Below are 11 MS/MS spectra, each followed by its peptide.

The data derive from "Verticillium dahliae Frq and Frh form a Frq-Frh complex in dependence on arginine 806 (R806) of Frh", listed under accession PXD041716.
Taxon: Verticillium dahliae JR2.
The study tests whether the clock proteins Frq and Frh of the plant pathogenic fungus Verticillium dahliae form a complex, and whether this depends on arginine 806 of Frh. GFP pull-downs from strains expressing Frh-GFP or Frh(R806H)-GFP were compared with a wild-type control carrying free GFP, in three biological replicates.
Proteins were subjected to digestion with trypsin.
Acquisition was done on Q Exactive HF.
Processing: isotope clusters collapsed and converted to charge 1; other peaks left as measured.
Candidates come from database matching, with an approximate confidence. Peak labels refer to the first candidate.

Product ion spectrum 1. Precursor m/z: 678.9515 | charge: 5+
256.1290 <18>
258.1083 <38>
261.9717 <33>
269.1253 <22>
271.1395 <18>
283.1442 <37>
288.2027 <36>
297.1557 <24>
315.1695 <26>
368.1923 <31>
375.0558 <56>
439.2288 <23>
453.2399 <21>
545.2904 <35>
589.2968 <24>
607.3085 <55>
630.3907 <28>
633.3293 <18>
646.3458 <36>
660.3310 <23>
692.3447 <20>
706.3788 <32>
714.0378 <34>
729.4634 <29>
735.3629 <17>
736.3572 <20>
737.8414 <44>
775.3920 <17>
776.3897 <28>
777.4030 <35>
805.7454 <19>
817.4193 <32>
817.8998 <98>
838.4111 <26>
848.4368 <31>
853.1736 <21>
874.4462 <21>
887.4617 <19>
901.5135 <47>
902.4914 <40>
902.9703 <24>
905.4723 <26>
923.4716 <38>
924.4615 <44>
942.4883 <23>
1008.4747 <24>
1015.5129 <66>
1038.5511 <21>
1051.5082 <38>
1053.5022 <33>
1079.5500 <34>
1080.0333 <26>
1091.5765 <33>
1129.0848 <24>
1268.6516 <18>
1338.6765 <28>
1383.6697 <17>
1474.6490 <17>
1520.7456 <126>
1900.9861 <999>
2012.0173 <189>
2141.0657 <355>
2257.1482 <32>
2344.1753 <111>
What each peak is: 288.2027 is y2, 630.3907 is y6, 729.4634 is y7, 901.5135 is y9, 1038.5511 is y10, 1268.6516 is y12, 1383.6697 is y13, 692.3447 is y13 2+, 1520.7456 is y14, 817.4193 is y15 2+, 545.2904 is y15 3+, 1900.9861 is y18, 1015.5129 is y19 2+, 1079.5500 is y20 2+, 2257.1482 is y21, 1129.0848 is y21 2+, 2344.1753 is y22, 805.7454 is y23 3+, 607.3085 is b6, 706.3788 is b7, 777.4030 is b8, 848.4368 is b9, 905.4723 is b10, 942.4883 is y18-NH3 2+, 2012.0173 is y19-H2O, 2141.0657 is y20-NH3, 589.2968 is b6-H2O, 887.4617 is b10-H2O, 258.1083 is int QE, 271.1395 is int AAGA
Leading candidate: AVYTTAVAAGAASVQEPGLLHDETHGDVATAVIR
Posterior probability: 0.99
Next best: none
Mass error: -0.1 ppm; Bond coverage: 20 of 33

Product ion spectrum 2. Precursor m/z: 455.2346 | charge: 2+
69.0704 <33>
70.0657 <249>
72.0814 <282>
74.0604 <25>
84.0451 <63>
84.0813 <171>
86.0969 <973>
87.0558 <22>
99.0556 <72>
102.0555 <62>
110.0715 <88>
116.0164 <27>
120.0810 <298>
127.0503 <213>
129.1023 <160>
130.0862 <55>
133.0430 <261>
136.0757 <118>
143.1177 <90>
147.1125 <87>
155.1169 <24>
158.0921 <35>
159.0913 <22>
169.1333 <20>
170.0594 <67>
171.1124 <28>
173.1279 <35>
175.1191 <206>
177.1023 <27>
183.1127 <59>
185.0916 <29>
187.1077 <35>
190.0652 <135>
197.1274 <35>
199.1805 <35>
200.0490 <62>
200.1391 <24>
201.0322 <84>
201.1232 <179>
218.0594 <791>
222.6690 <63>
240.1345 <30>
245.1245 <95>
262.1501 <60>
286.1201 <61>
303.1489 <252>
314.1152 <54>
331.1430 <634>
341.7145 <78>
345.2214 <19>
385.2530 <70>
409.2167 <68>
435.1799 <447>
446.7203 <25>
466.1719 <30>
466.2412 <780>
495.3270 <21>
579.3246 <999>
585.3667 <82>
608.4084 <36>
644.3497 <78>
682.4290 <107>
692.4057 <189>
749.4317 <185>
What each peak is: 175.1191 is y1, 262.1501 is y2, 409.2167 is y3, 466.2412 is y4, 579.3246 is y5, 692.4057 is y6, 749.4317 is y7, 218.0594 is b2, 331.1430 is b3, 158.0921 is y1-NH3, 245.1245 is y2-NH3, 200.0490 is b2-H2O, 133.0430 is a1, 190.0652 is a2, 303.1489 is a3, 446.7203 is parent-NH3 2+, 143.1177 is int GI-CO, 171.1124 is int GI, 86.0969 is immonium L/I, 120.0810 is immonium F
Leading candidate: C[Carbamidomethyl]GILGFSR
Posterior probability: 0.99
Next best: none
Mass error: +0.9 ppm; Bond coverage: 7 of 7

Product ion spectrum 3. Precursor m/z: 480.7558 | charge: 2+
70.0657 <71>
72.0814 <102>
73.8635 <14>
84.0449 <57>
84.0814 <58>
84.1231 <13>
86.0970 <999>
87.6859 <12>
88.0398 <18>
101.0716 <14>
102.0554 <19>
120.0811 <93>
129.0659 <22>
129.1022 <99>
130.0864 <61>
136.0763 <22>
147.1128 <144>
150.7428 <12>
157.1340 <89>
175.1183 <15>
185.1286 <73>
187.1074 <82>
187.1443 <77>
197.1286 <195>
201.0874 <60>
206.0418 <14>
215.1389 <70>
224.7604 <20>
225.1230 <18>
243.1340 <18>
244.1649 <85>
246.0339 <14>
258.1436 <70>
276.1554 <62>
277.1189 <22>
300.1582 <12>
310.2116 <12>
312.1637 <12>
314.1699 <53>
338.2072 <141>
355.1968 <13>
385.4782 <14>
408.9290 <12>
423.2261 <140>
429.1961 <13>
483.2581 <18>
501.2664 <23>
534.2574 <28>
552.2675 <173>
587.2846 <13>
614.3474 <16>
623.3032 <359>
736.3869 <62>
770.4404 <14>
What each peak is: 147.1128 is y1, 276.1554 is y2, 423.2261 is y3, 552.2675 is y4, 623.3032 is y5, 736.3869 is y6, 225.1230 is b2, 338.2072 is b3, 129.1022 is y1-H2O, 130.0864 is y1-NH3, 258.1436 is y2-H2O, 534.2574 is y4-H2O, 84.0449 is a1, 197.1286 is a2, 310.2116 is a3, 157.1340 is int LA-CO, 185.1286 is int LA, 201.0874 is int AE, 277.1189 is int EF, 314.1699 is int LAE, 84.0814 is immonium K-NH3, 86.0970 is immonium L/I, 101.0716 is immonium Q, 102.0554 is immonium E, 120.0811 is immonium F
Leading candidate: [Gln->pyro-Glu]-QILAEFEK
Posterior probability: 0.99
Next best: none
Mass error: +0.7 ppm; Bond coverage: 6 of 7

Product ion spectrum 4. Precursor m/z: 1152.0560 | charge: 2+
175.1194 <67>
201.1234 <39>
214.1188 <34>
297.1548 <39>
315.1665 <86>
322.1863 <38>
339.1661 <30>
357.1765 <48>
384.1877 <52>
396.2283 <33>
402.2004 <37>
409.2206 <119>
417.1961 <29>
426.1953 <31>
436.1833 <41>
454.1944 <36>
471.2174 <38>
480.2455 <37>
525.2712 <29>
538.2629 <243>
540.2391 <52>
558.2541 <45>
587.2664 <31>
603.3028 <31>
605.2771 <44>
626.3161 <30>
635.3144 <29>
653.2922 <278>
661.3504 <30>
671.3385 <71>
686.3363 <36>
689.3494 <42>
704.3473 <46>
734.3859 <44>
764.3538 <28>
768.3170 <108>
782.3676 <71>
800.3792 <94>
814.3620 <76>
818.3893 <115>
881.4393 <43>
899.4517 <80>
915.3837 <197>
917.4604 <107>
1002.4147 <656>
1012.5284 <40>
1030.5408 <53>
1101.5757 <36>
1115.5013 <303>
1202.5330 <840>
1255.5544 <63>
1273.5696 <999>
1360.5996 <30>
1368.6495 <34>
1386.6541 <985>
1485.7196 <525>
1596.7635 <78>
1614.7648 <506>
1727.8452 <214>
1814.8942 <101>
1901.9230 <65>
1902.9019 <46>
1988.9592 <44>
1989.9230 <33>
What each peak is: 175.1194 is y1, 322.1863 is y2, 409.2206 is y3, 538.2629 is y4, 653.2922 is y5, 768.3170 is y6, 915.3837 is y7, 1002.4147 is y8, 1115.5013 is y9, 1202.5330 is y10, 1273.5696 is y11, 1386.6541 is y12, 1485.7196 is y13, 1614.7648 is y14, 1727.8452 is y15, 1814.8942 is y16, 1901.9230 is y17, 1988.9592 is y18, 214.1188 is b3, 315.1665 is b4, 402.2004 is b5, 689.3494 is b8, 818.3893 is b9, 917.4604 is b10, 1030.5408 is b11, 1101.5757 is b12, 1255.5544 is y11-H2O, 1368.6495 is y12-H2O, 1596.7635 is y14-H2O, 297.1548 is b4-H2O, 384.1877 is b5-H2O, 471.2174 is b6-H2O, 558.2541 is b7-H2O, 671.3385 is b8-H2O, 800.3792 is b9-H2O, 899.4517 is b10-H2O, 1012.5284 is b11-H2O, 661.3504 is a8, 201.1234 is int VT, 417.1961 is int SSLE
Leading candidate: GGVTSSSLEVLASLSFDDESFR
Posterior probability: 0.99
Next best: none
Mass error: +0.4 ppm; Bond coverage: 19 of 21

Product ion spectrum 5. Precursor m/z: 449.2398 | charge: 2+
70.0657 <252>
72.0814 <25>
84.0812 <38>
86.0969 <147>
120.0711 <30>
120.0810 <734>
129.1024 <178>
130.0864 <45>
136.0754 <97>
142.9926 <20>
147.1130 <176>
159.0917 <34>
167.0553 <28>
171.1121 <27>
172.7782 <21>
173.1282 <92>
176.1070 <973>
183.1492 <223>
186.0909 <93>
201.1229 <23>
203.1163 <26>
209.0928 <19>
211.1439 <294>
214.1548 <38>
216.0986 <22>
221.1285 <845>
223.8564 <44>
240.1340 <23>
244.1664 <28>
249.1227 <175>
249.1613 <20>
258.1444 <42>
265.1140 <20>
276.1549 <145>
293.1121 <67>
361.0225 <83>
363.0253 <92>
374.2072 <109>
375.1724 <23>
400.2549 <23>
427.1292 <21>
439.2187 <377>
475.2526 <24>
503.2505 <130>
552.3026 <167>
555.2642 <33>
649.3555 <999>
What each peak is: 147.1130 is y1, 276.1549 is y2, 439.2187 is y3, 552.3026 is y4, 649.3555 is y5, 249.1227 is b2, 129.1024 is y1-H2O, 130.0864 is y1-NH3, 258.1444 is y2-H2O, 221.1285 is a2, 183.1492 is int PL-CO, 211.1439 is int PL, 293.1121 is int YE, 374.2072 is int PLY, 475.2526 is int TPLY, 503.2505 is int PLYE, 70.0657 is immonium P, 84.0812 is immonium K-NH3, 86.0969 is immonium L/I, 120.0810 is immonium F, 136.0754 is immonium Y
Leading candidate: FTPLYEK
Posterior probability: 0.99
Next best: none
Mass error: +0.8 ppm; Bond coverage: 5 of 6

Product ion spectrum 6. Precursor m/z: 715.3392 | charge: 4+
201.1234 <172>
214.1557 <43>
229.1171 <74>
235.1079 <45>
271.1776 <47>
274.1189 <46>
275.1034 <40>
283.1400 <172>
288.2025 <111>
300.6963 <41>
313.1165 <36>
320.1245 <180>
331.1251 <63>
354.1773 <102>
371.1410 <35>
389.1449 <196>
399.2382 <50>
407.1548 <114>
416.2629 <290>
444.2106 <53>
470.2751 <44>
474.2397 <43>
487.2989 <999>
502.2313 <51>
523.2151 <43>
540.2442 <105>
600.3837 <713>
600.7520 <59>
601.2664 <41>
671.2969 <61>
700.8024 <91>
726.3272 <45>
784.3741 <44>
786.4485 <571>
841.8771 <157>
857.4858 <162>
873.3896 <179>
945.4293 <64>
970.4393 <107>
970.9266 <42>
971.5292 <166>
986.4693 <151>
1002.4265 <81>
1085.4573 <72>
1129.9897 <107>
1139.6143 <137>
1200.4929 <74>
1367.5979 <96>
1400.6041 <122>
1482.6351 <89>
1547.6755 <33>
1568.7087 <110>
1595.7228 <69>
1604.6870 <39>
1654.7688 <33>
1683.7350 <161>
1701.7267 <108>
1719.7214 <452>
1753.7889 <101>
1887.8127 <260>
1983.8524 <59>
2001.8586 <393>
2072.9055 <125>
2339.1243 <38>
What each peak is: 288.2025 is y2, 416.2629 is y3, 487.2989 is y4, 600.3837 is y5, 300.6963 is y5 2+, 786.4485 is y7, 857.4858 is y8, 971.5292 is y9, 1139.6143 is y11, 2339.1243 is y21, 320.1245 is b3, 407.1548 is b4, 1604.6870 is b14, 1719.7214 is b15, 1887.8127 is b17, 2001.8586 is b18, 2072.9055 is b19, 1129.9897 is b21 2+, 271.1776 is y2-NH3, 399.2382 is y3-NH3, 470.2751 is y4-NH3, 389.1449 is b4-H2O, 502.2313 is b5-H2O, 1701.7267 is b15-H2O, 1983.8524 is b18-H2O, 201.1234 is int SI, 229.1171 is int ID, 235.1079 is int FS, 283.1400 is int PAN, 354.1773 is int PANA, 540.2442 is int PANAAD
Leading candidate: DGFSIDDGELHRFDDPANAADLAQIR
Posterior probability: 0.90
Next best: none
Mass error: +0.3 ppm; Bond coverage: 12 of 25

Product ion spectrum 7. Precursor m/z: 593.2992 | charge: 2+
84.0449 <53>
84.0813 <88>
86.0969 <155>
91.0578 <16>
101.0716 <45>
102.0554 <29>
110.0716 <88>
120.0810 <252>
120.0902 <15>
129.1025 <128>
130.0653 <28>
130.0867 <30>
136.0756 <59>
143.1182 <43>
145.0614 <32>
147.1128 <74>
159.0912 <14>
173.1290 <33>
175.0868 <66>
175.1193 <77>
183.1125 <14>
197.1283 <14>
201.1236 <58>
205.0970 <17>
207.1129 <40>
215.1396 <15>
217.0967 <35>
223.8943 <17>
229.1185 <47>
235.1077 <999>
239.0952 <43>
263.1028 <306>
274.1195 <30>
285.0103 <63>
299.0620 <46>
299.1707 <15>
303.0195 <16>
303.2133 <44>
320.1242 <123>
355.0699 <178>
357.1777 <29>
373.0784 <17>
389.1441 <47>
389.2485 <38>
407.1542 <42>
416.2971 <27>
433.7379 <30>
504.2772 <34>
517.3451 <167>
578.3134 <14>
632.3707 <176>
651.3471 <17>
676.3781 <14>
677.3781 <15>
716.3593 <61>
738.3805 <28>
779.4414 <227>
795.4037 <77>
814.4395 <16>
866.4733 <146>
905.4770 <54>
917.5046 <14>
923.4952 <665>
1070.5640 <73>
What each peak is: 147.1128 is y1, 303.2133 is y2, 416.2971 is y3, 517.3451 is y4, 632.3707 is y5, 779.4414 is y6, 866.4733 is y7, 433.7379 is y7 2+, 923.4952 is y8, 1070.5640 is y9, 263.1028 is b2, 320.1242 is b3, 407.1542 is b4, 129.1025 is y1-H2O, 130.0867 is y1-NH3, 905.4770 is y8-H2O, 389.1441 is b4-H2O, 235.1077 is a2, 145.0614 is int GS, 197.1283 is int TL-H2O, 205.0970 is int FG, 215.1396 is int TL, 84.0813 is immonium K-NH3, 86.0969 is immonium L/I, 120.0810 is immonium F
Leading candidate: DFGSFDTLRK
Posterior probability: 0.99
Next best: none
Mass error: +1.1 ppm; Bond coverage: 9 of 9

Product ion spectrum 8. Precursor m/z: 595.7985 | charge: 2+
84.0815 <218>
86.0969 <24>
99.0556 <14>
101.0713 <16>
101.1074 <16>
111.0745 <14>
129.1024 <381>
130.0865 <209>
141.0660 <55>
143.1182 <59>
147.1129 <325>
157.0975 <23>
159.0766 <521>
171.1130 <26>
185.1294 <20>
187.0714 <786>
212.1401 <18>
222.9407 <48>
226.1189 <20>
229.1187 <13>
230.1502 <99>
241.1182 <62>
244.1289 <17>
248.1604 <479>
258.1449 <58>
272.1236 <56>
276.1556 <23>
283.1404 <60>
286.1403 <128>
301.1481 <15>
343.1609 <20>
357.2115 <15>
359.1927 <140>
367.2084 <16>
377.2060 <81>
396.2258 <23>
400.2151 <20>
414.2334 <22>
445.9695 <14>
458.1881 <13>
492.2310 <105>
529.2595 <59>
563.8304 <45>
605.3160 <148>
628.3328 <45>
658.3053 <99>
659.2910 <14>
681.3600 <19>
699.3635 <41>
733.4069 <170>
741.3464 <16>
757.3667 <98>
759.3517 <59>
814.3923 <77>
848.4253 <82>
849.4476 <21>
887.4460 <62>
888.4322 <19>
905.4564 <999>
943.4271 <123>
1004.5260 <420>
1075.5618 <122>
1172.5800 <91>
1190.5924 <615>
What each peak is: 147.1129 is y1, 248.1604 is y2, 377.2060 is y3, 492.2310 is y4, 605.3160 is y5, 733.4069 is y6, 367.2084 is y6 2+, 905.4564 is y8, 1004.5260 is y9, 1075.5618 is y10, 187.0714 is b2, 286.1403 is b3, 343.1609 is b4, 458.1881 is b5, 699.3635 is b7, 814.3923 is b8, 943.4271 is b9, 129.1024 is y1-H2O, 130.0865 is y1-NH3, 230.1502 is y2-H2O, 359.1927 is y3-H2O, 887.4460 is y8-H2O, 888.4322 is y8-NH3, 681.3600 is b7-H2O, 159.0766 is a2, 258.1449 is a3, 1190.5924 is parent, 143.1182 is int AV-CO, 157.0975 is int VG, 171.1130 is int AV, 229.1187 is int LD, 244.1289 is int DK, 272.1236 is int VGD, 301.1481 is int GDK, 357.2115 is int DKL, 414.2334 is int GDKL, 84.0815 is immonium K-NH3, 86.0969 is immonium L/I, 101.1074 is immonium K
Leading candidate: DAVGDKLDETK
Posterior probability: 0.99
Next best: none
Mass error: -0.2 ppm; Bond coverage: 10 of 10

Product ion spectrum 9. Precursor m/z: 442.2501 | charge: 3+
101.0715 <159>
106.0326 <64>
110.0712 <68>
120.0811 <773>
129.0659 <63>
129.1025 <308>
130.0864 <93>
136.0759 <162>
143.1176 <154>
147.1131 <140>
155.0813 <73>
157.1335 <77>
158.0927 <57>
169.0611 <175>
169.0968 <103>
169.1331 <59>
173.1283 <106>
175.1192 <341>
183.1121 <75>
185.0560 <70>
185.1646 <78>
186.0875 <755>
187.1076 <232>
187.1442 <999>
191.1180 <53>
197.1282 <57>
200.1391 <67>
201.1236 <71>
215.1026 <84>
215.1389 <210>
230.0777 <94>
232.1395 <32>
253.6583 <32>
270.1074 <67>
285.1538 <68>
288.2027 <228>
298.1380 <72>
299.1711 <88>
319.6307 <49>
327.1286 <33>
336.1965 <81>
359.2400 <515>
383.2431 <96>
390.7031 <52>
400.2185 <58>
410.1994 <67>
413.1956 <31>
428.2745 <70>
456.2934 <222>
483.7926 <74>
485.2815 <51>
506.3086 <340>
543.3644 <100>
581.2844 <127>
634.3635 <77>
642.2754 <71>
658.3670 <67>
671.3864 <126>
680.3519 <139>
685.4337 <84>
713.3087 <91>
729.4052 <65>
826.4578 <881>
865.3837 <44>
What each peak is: 147.1131 is y1, 383.2431 is y3, 658.3670 is y5, 729.4052 is y6, 826.4578 is y7, 215.1389 is b2, 400.2185 is b4, 129.1025 is y1-H2O, 130.0864 is y1-NH3, 197.1282 is b2-H2O, 187.1442 is a2, 285.1538 is int GQV, 299.1711 is int LGQ, 413.1956 is int FQH, 581.2844 is int PAFQH, 680.3519 is int PAFQHV, 101.0715 is immonium Q, 110.0712 is immonium H, 120.0811 is immonium F
Leading candidate: TLGQVPAFQHVK
Posterior probability: 0.99
Next best: none
Mass error: -1.1 ppm; Bond coverage: 7 of 11

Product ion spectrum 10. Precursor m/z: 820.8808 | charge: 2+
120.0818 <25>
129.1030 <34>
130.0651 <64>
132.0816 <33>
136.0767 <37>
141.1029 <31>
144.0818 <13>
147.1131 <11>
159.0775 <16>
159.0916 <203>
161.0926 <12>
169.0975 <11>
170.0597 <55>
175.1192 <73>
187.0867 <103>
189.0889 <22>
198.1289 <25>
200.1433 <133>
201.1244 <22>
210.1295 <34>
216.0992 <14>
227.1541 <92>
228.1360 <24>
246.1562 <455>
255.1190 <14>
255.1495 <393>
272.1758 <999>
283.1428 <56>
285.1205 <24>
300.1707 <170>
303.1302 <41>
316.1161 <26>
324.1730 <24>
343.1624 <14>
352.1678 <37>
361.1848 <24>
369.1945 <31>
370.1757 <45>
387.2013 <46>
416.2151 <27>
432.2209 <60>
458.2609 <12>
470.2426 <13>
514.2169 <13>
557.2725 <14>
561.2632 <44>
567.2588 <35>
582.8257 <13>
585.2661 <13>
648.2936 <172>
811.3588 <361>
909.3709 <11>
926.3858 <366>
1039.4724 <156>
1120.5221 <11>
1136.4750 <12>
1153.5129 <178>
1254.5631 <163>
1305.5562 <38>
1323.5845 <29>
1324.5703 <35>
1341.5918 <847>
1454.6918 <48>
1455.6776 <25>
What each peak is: 175.1192 is y1, 246.1562 is y2, 361.1848 is y3, 432.2209 is y4, 561.2632 is y5, 648.2936 is y6, 811.3588 is y7, 926.3858 is y8, 1039.4724 is y9, 1153.5129 is y10, 1254.5631 is y11, 1341.5918 is y12, 300.1707 is b2, 387.2013 is b3, 1323.5845 is y12-H2O, 1324.5703 is y12-NH3, 369.1945 is b3-H2O, 470.2426 is b4-H2O, 585.2661 is b5-NH3, 272.1758 is a2, 161.0926 is int ST-CO, 189.0889 is int ST, 201.1244 is int IS, 216.0992 is int TN, 228.1360 is int NL, 285.1205 is int STN-H2O, 303.1302 is int STN, 316.1161 is int EAD, 343.1624 is int NLD, 416.2151 is int ISTN, 136.0767 is immonium Y, 159.0916 is immonium W
Leading candidate: WISTNLDYSEADAR
Posterior probability: 0.99
Next best: none
Mass error: -0.5 ppm; Bond coverage: 12 of 13

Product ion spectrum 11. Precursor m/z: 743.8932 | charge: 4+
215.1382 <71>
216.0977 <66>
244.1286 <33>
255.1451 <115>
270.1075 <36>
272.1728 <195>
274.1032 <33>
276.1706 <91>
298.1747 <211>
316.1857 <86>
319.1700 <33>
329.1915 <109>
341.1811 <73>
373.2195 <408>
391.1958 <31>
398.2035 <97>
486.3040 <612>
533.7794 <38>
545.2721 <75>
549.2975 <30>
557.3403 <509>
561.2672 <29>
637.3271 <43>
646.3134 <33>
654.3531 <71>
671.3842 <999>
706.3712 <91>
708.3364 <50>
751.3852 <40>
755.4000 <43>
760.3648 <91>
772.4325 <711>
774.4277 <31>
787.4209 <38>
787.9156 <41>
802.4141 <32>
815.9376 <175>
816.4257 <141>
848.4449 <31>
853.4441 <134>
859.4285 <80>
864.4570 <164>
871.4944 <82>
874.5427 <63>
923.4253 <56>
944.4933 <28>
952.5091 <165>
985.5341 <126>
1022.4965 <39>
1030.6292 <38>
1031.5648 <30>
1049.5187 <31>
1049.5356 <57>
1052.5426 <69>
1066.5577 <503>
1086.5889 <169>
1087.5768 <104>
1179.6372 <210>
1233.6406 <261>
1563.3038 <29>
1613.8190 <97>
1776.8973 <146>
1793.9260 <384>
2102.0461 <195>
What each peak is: 272.1728 is y2, 373.2195 is y3, 486.3040 is y4, 557.3403 is y5, 671.3842 is y6, 772.4325 is y7, 871.4944 is y8, 985.5341 is y9, 1086.5889 is y10, 1233.6406 is y11, 787.4209 is y14 2+, 815.9376 is y15 2+, 1793.9260 is y16, 316.1857 is b3, 706.3712 is b6, 853.4441 is b7, 952.5091 is b8, 1066.5577 is b9, 533.7794 is b9 2+, 1179.6372 is b10, 2102.0461 is b18, 255.1451 is y2-NH3, 654.3531 is y6-NH3, 755.4000 is y7-NH3, 1613.8190 is y15-NH3, 1776.8973 is y16-NH3, 298.1747 is b3-H2O, 1049.5356 is b9-NH3, 215.1382 is int TI, 216.0977 is int TN, 244.1286 is int KD, 270.1075 is int GPD, 276.1706 is int FK, 341.1811 is int PDK, 391.1958 is int FKD, 398.2035 is int GPDK, 787.9156 is y14 2+ isotope
Leading candidate: TTIFKDFVNIYGPDKFTNVTNAITPR
Posterior probability: 0.99
Next best: none
Mass error: -0.2 ppm; Bond coverage: 18 of 25